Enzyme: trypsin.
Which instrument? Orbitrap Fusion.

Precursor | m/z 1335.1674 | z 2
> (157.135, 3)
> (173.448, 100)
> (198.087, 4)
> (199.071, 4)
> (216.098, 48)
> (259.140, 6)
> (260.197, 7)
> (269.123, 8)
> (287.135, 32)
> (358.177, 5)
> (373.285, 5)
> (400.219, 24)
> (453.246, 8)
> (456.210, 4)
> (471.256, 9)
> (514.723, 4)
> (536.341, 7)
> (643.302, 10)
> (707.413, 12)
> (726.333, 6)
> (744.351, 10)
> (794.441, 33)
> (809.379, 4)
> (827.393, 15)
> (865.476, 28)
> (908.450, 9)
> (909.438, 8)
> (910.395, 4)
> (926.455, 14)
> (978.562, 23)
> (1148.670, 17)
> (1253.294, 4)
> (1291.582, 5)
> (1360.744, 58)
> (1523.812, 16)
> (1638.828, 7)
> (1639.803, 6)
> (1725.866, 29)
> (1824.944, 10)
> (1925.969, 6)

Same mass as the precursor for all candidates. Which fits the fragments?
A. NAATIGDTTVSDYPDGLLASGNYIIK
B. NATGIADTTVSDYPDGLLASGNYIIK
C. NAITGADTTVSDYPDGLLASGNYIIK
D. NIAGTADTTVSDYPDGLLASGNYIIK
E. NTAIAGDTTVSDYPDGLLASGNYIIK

Pick E, NTAIAGDTTVSDYPDGLLASGNYIIK. In terms of matched b and y ions, the counts are 18 for A, 17 for B, 17 for C, 16 for D and 20 for E.

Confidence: near certain, 99%
Peak labels: 260.20: y2 | 373.29: y3 | 536.34: y4 | 707.41: y6 | 794.44: y7 | 865.48: y8 | 978.56: y9 | 1148.67: y11 | 1360.74: y13 | 1523.81: y14 | 1638.83: y15 | 1725.87: y16 | 1824.94: y17 | 1925.97: y18 | 216.10: b2 | 287.14: b3 | 400.22: b4 | 471.26: b5 | 643.30: b7 | 744.35: b8 | 198.09: b2-H2O | 199.07: b2-NH3 | 269.12: b3-H2O | 453.25: b5-H2O | 726.33: b8-H2O | 827.39: b9-H2O | 926.46: b10-H2O | 1291.58: b13-H2O | 259.14: a3